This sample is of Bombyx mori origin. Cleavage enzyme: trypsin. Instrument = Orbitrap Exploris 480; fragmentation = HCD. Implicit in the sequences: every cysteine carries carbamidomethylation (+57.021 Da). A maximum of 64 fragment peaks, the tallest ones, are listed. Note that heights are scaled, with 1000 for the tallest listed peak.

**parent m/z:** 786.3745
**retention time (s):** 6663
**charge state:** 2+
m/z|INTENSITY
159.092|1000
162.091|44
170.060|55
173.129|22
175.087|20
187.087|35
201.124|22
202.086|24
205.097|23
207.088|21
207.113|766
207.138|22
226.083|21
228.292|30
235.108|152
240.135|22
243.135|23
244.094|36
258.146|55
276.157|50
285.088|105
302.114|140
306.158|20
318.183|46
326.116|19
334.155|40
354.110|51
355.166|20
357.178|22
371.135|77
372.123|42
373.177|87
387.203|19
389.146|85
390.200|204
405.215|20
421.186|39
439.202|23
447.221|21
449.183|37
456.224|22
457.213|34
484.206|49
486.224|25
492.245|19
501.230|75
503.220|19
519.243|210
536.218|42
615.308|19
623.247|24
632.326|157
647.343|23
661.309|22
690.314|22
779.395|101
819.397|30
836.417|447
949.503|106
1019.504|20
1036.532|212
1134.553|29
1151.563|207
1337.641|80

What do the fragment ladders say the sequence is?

The precursor ion at m/z 786.3745 carries charge 2+, so its neutral mass is 1570.734 Da.

y series, C-terminal end first, starting from the mass of water plus a proton (19.018):
y2 276.157: +257.139 = a gap that could be E + K, or R + T
y3 390.200: +114.043 = N
y4 519.243: +129.043 = E
y5 632.326: +113.083 = L/I
y6 779.395: +147.069 = F
y7 836.417: +57.022 = G
y8 949.503: +113.086 = L/I
y9 1036.532: +87.029 = S
y10 1151.563: +115.031 = D
y11 1337.641: +186.078 = W
What is left from the last y ion to MH+: 234.10 = a gap that could be A + Y, or F + S, or H + P

Start at 1.007 (a proton) and follow the b series from the N-terminus:
b2 235.108: +234.101 = a gap that could be A + Y, or F + S, or H + P
b3 421.186: +186.078 = W
b4 536.218: +115.032 = D
b5 623.247: +87.029 = S

The steps fix <234.101>WDSLGFLEN<257.139>, where a mass stands for residues that they leave open. L = Leu or Ile.

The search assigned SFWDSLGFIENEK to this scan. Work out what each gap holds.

- SF: calculated 234.100, observed 234.101
- EK: calculated 257.138, observed 257.139
Whole peptide: calculated 1570.730 Da, measured 1570.734.

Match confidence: 0.99
Peak identities:
- 159.092: imm(W)
- 173.129: internal-SL-CO
- 201.124: internal-SL
- 205.097: internal-GF
- 207.113: a2
- 226.083: internal-EN-H2O
- 235.108: b2
- 243.135: internal-IE
- 244.094: internal-EN
- 258.146: y2-H2O
- 276.157: y2
- 302.114: internal-WD
- 306.158: internal-FW-CO
- 318.183: internal-LGF
- 334.155: internal-FW
- 357.178: internal-IEN
- 371.135: internal-WDS-H2O
- 373.177: y3-NH3
- 389.146: internal-WDS
- 390.200: y3
- 405.215: internal-SLGF
- 421.186: b3
- 449.183: internal-FWD
- 486.224: internal-IENE
- 501.230: y4-H2O
- 519.243: y4
- 536.218: b4
- 623.247: b5
- 632.326: y5
- 779.395: y6
- 819.397: y7-NH3
- 836.417: y7
- 949.503: y8
- 1019.504: y9-NH3
- 1036.532: y9
- 1151.563: y10
- 1337.641: y11